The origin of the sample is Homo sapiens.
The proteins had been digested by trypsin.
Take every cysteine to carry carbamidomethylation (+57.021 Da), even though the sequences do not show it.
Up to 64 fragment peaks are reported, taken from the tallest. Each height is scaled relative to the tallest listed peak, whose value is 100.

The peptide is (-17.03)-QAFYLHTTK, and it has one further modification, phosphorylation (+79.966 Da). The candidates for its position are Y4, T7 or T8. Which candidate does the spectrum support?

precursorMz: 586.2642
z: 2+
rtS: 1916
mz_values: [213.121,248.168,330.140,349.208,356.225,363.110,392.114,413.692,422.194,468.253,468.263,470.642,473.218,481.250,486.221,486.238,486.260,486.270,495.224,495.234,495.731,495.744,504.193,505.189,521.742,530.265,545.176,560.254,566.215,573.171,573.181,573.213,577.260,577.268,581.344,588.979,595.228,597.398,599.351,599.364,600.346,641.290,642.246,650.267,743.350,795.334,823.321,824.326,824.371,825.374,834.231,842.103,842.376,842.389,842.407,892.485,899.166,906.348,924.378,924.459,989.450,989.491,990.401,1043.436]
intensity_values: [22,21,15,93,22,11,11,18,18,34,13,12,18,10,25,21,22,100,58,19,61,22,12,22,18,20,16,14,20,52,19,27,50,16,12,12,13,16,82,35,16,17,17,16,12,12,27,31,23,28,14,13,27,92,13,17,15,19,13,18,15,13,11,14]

The signal assigned to y3 at 349.208, y4 at 486.270 and y5 at 599.351 is compatible with Y4 and not with T7. Ion(s) y3 at 349.208, y4 at 486.270 and y5 at 599.351: match for Y4, no match for T8. Y4 bears the modification, and the peptide is (-17.03)-QAFY(+79.97)LHTTK.

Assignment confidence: almost certain, 99%
Fragment matches: 349.208 y3; 486.270 y4; 599.351 y5; 842.376 y6; 989.450 y7; 495.224 y7++; 330.140 b3; 573.171 b4; 823.321 b6; 924.378 b7; 468.253 y4-H2O; 581.344 y5-H2O; 824.371 y6-H2O; 486.221 y7-H2O++; 521.742 y8-H2O++; 906.348 b7-H2O; 545.176 a4; 577.260 precursor-H2O++; 504.193 internal-FY(+79.97)L; 595.228 internal-Y(+79.97)LHT